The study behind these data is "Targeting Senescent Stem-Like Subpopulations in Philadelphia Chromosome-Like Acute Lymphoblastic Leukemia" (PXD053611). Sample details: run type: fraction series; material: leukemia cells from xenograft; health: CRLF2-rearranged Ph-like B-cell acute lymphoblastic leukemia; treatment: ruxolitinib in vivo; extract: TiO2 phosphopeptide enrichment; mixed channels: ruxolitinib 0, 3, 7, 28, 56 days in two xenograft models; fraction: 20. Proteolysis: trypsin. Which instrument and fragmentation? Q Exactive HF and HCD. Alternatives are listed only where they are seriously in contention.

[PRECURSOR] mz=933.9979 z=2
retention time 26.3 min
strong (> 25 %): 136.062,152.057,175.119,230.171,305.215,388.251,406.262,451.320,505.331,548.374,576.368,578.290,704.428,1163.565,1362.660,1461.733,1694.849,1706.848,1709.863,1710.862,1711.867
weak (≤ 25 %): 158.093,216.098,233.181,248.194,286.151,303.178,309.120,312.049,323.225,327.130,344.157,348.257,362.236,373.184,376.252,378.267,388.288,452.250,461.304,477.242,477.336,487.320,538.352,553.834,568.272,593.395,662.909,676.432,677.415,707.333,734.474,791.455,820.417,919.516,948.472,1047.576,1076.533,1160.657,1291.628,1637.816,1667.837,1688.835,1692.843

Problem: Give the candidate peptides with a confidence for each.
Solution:
#1 (+304.21)-TVAQSQQLETSSQR - confident

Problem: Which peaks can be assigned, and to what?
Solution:
y1: 175.12
y2: 303.18
y4: 477.24
y5: 578.29
y6: 707.33
y7: 820.42
y8: 948.47
y9: 1076.53
y10: 1163.57
y11: 1291.63
y12: 1362.66
y13: 1461.73
b1: 406.26
b2: 505.33
b3: 576.37
b4: 704.43
b5: 791.46
b6: 919.52
b7: 1047.58
b8: 1160.66
y1-NH3: 158.09
y2-NH3: 286.15
y3-NH3: 373.18
b2-H2O: 487.32
a1: 378.27
a2: 477.34
a3: 548.37
a4: 676.43
internal-QS: 216.10
internal-QSQ: 344.16
tag ion: 305.22